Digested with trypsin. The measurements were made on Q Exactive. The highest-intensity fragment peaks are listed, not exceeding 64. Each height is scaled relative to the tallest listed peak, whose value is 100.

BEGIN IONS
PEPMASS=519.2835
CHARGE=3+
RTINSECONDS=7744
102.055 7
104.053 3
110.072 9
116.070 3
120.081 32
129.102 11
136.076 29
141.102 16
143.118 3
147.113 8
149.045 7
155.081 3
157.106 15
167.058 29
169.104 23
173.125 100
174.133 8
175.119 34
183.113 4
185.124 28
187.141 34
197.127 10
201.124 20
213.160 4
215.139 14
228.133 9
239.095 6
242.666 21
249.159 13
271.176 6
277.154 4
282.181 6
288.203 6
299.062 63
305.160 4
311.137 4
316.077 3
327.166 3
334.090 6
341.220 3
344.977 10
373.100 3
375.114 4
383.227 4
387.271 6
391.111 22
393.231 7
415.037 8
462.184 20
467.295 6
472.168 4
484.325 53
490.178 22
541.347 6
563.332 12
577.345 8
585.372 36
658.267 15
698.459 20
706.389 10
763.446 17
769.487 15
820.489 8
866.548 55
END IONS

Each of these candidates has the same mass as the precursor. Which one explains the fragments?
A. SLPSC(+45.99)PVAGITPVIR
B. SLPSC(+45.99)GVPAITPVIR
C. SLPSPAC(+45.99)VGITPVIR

Answer B: SLPSC(+45.99)GVPAITPVIR. Per candidate, the matched b and y ions number 8 for A, 10 for B and 8 for C.

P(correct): 0.99
Ions assigned:
m/z 175.119: y1
m/z 288.203: y2
m/z 387.271: y3
m/z 484.325: y4
m/z 242.666: y4(2+)
m/z 585.372: y5
m/z 698.459: y6
m/z 769.487: y7
m/z 866.548: y8
m/z 201.124: b2
m/z 271.176: y2-17
m/z 467.295: y4-17
m/z 341.220: y6-17(2+)
m/z 183.113: b2-18
m/z 282.181: int. PAI
m/z 316.077: int. PSC(+45.99)-18
m/z 334.090: int. PSC(+45.99)
m/z 383.227: int. PAIT
m/z 391.111: int. PSC(+45.99)G
m/z 490.178: int. PSC(+45.99)GV